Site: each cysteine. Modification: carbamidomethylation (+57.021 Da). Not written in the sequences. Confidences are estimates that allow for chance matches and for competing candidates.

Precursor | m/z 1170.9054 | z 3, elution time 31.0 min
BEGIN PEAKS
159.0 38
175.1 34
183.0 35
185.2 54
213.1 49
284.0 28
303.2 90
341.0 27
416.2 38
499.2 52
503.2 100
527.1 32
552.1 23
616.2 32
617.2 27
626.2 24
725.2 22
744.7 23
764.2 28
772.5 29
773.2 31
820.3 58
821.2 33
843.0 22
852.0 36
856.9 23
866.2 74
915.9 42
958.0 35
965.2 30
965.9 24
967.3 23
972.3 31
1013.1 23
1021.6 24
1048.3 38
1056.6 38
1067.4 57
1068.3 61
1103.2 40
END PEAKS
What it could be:
- IVPINAGHGNNLDTPADGWVVSSESCGFLSIGAR, 90%
Modified residues: only the fixed ones
Molecular formula: C152H236N44O50S
Error: -1.5 ppm
Bond coverage: 11 of 33
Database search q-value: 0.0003
Precursor neutral mass: 3509.694 Da
Residues the ladder does not order: I1-V2, P3-T14, P15-W19, V21-E24, S25-C26, G27-F28, G32-A33
Peak assignments: 503.2 = y5 | 303.2 = y3 | 820.3 = y8 | 1067.4 = y10 | 185.2 = a2 | 213.1 = b2 | 159.0 = imm(W) | 1048.3 = y20²⁺ | 416.2 = y4 | 175.1 = y1 | 821.2 = y8+i | 616.2 = y6 | 972.3 = b19²⁺ | 1021.6 = b20²⁺

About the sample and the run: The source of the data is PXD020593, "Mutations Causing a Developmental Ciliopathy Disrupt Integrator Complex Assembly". Species in the dataset: Drosophila melanogaster and Homo sapiens. Sample conditions: strain: S2. Cleavage enzyme: trypsin. Mass spectrometer: Orbitrap Fusion. Fragment m/z values are accurate only to about 0.5.